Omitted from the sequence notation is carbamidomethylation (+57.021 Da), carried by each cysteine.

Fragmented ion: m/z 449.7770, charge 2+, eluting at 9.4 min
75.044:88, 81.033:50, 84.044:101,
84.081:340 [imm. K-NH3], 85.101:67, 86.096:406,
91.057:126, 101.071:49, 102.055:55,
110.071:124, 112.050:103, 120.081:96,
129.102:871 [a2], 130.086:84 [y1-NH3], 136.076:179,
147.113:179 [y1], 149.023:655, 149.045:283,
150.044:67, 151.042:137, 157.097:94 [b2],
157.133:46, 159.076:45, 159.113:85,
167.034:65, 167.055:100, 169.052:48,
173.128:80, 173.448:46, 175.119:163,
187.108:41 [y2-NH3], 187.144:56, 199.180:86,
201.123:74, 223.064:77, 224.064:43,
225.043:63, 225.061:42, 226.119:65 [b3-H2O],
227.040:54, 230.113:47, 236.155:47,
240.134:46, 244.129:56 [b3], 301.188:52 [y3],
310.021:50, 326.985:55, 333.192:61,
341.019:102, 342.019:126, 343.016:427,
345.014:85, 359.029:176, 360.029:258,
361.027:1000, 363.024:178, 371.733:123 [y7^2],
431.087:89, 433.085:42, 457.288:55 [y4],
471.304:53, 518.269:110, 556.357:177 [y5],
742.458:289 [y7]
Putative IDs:
#1 GVSVVRPGK [high]
Bond coverage: 6 of 8

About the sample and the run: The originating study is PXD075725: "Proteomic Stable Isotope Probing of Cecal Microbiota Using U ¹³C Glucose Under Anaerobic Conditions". Recorded for this sample: organism: mouse cecal microbiota; treatment: 100% U-13C glucose labelling; medium: deoxygenated M9 medium with 0.3 g/L sodium thioglycolate; setting: anaerobic incubation. The peptides result from digestion with trypsin. Acquired on Orbitrap Fusion Lumos with HCD.